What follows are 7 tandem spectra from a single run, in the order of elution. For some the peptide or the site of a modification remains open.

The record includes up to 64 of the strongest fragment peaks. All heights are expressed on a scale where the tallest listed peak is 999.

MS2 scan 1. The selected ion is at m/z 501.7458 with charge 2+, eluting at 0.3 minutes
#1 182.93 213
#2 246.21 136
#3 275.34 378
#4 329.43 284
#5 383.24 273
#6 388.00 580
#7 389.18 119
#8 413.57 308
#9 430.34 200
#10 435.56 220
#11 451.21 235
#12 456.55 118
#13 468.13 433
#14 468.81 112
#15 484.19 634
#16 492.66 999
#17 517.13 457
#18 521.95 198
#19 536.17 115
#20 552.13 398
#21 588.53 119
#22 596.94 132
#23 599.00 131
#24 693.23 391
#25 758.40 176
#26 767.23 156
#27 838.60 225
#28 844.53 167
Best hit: unassigned
Observed mass: 1001.477 Da

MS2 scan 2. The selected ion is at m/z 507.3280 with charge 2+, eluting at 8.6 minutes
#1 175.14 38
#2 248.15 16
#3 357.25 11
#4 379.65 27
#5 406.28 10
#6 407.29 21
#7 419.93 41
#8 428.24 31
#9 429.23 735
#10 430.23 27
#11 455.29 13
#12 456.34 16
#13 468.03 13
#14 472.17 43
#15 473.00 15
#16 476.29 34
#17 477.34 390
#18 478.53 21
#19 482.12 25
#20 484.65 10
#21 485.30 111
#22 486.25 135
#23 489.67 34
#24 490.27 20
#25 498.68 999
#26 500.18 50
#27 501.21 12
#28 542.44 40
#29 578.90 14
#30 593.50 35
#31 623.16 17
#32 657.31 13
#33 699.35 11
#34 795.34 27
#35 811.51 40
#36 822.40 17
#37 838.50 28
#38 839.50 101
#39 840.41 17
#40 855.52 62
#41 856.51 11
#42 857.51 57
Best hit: none found
Observed mass: 1012.641 Da

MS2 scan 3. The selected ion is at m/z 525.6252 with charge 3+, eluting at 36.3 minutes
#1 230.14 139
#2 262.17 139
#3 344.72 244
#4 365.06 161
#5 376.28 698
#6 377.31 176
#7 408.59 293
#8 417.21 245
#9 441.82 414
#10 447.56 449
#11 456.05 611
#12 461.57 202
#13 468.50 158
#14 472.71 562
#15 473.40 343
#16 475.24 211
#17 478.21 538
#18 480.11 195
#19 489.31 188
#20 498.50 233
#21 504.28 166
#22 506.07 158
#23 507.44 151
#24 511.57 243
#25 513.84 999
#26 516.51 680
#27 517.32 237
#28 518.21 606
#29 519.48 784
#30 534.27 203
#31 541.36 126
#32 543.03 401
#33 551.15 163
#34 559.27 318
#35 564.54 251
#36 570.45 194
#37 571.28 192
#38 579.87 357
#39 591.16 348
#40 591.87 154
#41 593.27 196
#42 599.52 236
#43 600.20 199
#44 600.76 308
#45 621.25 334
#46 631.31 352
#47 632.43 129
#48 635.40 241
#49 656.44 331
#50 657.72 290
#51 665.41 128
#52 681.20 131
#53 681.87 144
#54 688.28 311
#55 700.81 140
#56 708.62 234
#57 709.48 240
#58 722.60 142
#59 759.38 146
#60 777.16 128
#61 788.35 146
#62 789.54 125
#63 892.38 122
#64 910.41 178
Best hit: (tmt)-ESIEQQLTELR, probable
PTMs: a TMT 6/10/11-plex tag on the N-terminus | Error: +1.5 ppm | Share of listed intensity explained: 25% | Bonds covered: 7 of 10 | Protein: DNA ligase (ligA, Q8XBL5) | Observed mass: 1573.854 Da | Residues the ladder does not order: E1-I3, E9-L10
Peak assignments: 519.48: p-H2O+++; 518.21: y4; 472.71: b6++; 579.87: b8++; 631.31: y5; 559.27: b3; 688.28: b4; 408.59: b5++; 417.21: y3; 635.40: b9-H2O++; 759.38: y6; 700.81: b10++; 632.43: y5 iso1

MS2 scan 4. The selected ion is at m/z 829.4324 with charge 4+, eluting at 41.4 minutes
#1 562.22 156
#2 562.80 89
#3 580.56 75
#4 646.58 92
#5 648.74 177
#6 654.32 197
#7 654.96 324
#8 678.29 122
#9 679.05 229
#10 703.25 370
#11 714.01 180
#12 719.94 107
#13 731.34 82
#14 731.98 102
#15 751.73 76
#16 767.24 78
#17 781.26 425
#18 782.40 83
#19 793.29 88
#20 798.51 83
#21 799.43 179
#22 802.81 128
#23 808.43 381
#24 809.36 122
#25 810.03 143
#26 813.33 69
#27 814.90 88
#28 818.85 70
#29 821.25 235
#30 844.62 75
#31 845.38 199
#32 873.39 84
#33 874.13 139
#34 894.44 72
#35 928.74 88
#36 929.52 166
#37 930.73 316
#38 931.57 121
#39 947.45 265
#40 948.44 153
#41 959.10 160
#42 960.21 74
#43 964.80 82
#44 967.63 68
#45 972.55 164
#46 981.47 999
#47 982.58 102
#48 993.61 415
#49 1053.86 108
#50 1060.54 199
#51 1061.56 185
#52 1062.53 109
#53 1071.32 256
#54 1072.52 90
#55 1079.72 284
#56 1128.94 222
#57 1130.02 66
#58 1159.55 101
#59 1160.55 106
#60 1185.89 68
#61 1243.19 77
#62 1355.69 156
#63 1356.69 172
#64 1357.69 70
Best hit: none found
Observed mass: 3313.700 Da

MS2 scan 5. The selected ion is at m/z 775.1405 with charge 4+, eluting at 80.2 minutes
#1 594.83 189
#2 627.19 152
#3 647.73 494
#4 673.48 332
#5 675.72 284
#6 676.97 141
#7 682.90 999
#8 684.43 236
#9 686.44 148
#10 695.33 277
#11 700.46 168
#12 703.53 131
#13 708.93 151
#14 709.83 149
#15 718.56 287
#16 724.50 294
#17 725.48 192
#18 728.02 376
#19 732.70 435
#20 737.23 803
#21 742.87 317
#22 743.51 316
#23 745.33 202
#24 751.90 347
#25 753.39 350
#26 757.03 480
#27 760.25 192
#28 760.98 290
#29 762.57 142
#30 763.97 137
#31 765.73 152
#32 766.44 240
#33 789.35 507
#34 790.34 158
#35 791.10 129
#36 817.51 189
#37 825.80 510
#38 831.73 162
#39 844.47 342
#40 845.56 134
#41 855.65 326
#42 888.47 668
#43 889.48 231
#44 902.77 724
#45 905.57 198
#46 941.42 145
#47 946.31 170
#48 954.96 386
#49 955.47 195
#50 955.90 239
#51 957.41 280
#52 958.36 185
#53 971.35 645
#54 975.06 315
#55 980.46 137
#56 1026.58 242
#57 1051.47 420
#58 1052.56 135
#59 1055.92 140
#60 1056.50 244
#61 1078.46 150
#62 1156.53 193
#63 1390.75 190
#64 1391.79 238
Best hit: unassigned
Observed mass: 3096.533 Da

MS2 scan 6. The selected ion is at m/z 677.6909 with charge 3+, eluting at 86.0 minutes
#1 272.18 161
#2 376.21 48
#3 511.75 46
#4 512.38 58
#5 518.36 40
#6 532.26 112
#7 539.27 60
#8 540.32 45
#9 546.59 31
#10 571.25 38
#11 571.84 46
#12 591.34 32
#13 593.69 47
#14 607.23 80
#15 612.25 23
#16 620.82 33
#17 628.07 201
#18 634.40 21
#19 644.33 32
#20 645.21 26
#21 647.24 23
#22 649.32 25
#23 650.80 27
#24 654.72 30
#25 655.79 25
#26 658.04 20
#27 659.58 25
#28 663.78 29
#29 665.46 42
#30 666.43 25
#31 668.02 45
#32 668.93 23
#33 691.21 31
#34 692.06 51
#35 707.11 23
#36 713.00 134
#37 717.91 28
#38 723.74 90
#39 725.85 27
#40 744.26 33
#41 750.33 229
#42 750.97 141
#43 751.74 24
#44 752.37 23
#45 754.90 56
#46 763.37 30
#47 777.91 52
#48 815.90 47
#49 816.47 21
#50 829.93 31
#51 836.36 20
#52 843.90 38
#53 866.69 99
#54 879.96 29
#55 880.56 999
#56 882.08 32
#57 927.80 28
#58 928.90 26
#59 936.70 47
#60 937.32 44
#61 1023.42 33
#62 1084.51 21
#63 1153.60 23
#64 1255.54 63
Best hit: (tmt)-DFDALNILRPDMEPR, probable
PTMs: a TMT 6/10/11-plex tag on the N-terminus | Error: +2.5 ppm | Share of listed intensity explained: 47% | Bonds covered: 8 of 14 | Protein: Cysteine--tRNA ligase (cysS, Q8XCT9) | Observed mass: 2030.051 Da | Residues the ladder does not order: F2-D3, A4-L5, N6-R9, P14-R15
Peak assignments: 880.56: b13++; 750.33: b11++; 272.18: y2; 713.00: y12++; 532.26: y4; 607.23: b3; 815.90: b12++; 843.90: y14++; 744.26: y6; 620.82: y10++; 644.33: b9++; 647.24: y5

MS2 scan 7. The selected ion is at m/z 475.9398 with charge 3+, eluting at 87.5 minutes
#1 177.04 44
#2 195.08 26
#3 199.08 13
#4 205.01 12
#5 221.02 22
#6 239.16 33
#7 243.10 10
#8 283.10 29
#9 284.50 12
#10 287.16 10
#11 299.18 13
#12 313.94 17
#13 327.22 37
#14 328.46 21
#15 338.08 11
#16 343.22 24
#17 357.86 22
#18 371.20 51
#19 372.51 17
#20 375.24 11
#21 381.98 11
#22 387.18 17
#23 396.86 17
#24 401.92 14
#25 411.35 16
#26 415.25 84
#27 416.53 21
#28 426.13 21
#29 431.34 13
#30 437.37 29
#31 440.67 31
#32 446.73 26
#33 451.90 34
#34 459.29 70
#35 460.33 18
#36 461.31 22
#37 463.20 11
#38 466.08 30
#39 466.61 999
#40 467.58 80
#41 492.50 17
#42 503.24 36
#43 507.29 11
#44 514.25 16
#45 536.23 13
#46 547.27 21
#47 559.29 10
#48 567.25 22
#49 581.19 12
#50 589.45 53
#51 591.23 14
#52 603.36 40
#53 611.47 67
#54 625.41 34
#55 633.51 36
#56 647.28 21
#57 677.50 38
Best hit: unknown
Observed mass: 1424.798 Da

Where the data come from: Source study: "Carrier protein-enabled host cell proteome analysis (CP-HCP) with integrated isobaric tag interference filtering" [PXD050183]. The sample material stems from Escherichia coli. Proteolysis was carried out with trypsin. Spectra were acquired by CID fragmentation; the instrument was Orbitrap Fusion. Fragment m/z values are accurate only to about 0.5.